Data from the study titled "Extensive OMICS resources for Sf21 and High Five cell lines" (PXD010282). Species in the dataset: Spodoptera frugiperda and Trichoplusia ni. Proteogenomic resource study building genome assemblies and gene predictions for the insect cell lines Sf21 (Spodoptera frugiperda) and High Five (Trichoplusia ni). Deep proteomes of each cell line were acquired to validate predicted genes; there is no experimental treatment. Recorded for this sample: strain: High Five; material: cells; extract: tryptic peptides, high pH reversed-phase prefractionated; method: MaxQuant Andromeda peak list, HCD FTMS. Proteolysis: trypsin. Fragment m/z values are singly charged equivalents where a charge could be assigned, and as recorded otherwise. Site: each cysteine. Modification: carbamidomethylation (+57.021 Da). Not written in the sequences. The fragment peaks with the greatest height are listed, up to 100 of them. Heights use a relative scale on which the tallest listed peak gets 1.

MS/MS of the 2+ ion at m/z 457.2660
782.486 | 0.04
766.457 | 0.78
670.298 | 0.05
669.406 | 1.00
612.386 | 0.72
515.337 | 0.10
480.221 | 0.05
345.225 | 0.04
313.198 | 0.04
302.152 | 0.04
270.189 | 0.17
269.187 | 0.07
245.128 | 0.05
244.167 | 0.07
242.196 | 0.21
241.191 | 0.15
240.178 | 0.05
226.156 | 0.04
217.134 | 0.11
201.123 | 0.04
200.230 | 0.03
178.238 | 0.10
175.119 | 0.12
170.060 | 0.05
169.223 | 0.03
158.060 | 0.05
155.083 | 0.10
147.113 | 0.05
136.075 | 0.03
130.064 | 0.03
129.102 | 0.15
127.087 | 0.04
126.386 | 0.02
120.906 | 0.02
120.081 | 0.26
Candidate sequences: {"FPGPGLAVR": 0.99}
Mods: none | Formula: C43H68N12O10 | Error: -0.8 ppm | Intensity explained: 69%
Interpreted peaks: {"y7": 669.406, "y8": 766.457, "y6": 612.386, "Imm-F": 120.081, "y1": 175.119, "a2": 217.134, "y5": 515.337, "internal PG": 155.083, "b2": 245.128, "internal PG-CO": 127.087, "b3": 302.152, "y3": 345.225}